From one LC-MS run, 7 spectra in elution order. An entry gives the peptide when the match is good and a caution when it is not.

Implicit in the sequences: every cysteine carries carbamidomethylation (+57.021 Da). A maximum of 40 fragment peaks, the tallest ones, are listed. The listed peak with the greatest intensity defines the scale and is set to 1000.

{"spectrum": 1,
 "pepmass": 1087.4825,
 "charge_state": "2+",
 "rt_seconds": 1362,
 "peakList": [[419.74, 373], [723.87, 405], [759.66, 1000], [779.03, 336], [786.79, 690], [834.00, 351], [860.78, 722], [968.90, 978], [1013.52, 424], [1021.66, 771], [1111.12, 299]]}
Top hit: no confident match

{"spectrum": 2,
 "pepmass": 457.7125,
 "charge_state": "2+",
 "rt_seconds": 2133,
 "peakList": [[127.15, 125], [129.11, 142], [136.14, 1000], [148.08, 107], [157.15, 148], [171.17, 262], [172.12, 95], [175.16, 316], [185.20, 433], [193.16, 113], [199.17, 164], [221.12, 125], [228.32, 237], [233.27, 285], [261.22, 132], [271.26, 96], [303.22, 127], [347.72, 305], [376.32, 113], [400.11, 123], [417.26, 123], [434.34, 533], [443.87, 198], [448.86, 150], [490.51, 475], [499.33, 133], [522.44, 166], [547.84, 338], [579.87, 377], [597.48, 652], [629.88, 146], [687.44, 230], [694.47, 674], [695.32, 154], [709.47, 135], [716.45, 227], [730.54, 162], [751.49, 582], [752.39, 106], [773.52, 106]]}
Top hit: YGPYMQR (0.95)
Theoretical neutral mass: 913.4116 Da | Precursor error: -1.3 ppm | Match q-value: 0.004
Peak assignments: 175.16 y1, 303.22 y2, 434.34 y3, 597.48 y4, 694.47 y5, 347.72 y5 2+, 751.49 y6, 376.32 y6 2+, 221.12 b2, 157.15 y1-H2O, 417.26 y3-NH3, 193.16 a2, 448.86 p-H2O 2+, 695.32 y5 isotope, 752.39 y6 isotope

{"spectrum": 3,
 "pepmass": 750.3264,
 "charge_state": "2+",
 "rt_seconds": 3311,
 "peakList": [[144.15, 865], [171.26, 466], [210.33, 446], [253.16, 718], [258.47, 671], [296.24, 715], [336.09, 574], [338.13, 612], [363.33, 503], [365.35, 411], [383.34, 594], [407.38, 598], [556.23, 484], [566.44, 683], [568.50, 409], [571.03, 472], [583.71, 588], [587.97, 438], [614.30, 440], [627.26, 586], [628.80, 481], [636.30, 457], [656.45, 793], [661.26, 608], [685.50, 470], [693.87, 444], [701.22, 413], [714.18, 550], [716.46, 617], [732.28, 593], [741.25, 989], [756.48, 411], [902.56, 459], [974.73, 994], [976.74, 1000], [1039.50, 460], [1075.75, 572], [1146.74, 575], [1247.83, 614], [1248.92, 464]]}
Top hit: no confident match

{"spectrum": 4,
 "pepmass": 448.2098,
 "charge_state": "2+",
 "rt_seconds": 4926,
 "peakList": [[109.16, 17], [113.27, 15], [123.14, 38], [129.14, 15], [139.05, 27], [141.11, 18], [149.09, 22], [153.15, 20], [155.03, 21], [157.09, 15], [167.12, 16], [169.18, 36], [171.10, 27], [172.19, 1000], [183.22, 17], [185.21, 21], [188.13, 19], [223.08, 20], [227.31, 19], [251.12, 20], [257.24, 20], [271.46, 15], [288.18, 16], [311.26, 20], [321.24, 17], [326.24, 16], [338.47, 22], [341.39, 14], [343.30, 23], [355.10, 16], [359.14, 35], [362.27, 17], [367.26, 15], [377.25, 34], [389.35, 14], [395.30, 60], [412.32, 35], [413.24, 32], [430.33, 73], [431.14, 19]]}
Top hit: none found

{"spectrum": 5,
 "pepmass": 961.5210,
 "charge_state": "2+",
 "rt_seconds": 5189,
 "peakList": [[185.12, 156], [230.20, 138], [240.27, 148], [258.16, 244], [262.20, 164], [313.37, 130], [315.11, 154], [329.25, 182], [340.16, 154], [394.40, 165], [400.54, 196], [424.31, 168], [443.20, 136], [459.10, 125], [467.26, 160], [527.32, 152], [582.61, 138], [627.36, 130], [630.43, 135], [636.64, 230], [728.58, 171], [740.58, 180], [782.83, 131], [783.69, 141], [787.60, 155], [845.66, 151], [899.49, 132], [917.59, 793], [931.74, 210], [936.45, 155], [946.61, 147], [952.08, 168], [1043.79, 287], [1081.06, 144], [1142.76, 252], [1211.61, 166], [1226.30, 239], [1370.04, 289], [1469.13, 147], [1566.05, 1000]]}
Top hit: QEVPVGAVVLNADGEIVGR (0.90)
Theoretical neutral mass: 1921.0269 Da | Precursor error: +0.3 ppm | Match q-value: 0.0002
Peak assignments: 630.43 y6, 1043.79 y10, 1142.76 y11, 1370.04 y14, 1469.13 y15, 1566.05 y16, 783.69 y16 2+, 258.16 b2, 313.37 y3-H2O, 728.58 y7-NH3, 240.27 b2-H2O, 340.16 b3-NH3, 230.20 a2, 329.25 a3, 582.61 a6

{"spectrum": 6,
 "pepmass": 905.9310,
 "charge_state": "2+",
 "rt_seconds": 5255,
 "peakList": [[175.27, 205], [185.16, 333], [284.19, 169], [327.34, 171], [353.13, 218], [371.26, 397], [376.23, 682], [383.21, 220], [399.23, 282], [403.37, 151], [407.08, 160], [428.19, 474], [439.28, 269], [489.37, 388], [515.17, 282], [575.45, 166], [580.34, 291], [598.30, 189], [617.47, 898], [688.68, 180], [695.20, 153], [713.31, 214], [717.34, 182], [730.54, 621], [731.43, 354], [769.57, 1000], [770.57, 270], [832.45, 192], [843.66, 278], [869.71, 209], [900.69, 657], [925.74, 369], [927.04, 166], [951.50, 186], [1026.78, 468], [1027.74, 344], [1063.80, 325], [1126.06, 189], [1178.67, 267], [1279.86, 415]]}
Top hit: no confident match

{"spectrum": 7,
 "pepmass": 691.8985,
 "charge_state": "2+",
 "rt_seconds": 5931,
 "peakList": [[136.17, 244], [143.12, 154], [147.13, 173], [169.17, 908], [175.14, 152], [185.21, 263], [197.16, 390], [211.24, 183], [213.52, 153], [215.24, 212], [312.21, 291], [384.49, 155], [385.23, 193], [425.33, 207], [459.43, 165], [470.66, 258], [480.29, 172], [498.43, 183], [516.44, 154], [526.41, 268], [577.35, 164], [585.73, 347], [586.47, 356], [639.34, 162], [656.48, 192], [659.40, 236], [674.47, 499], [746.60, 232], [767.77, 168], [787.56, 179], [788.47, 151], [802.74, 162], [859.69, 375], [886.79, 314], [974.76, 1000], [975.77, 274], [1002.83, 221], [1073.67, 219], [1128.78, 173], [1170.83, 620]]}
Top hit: LVPVDLTELVER (0.98)
Theoretical neutral mass: 1381.7817 Da | Precursor error: +0.6 ppm | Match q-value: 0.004
Peak assignments: 175.14 y1, 516.44 y4, 746.60 y6, 859.69 y7, 974.76 y8, 1073.67 y9, 1170.83 y10, 213.52 b2, 498.43 y4-H2O, 185.21 a2, 975.77 y8 isotope

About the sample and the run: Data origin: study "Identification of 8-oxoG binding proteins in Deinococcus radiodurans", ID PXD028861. organism=Deinococcus radiodurans R1 = ATCC 13939 = DSM 20539. The study searches for proteins in Deinococcus radiodurans that preferentially bind RNA carrying the oxidative lesion 8-oxoG. Whole-cell lysates were pulled down with biotinylated RNA oligonucleotides carrying 8-oxoG or unmodified guanine, and the bound proteins were identified by LC-MS/MS and compared between the two baits. Sample details: strain: R1 (ATCC 13939); material: whole-cell lysate; genotype: wild type; treatment: 8-oxoG-modified RNA bait; medium: TGY; time: harvested at OD600 0.8; extract: RNA affinity pull-down eluate. Proteins were proteolysed with trypsin. These are HCD spectra. The fragment scans are low resolution (about ±0.5 m/z).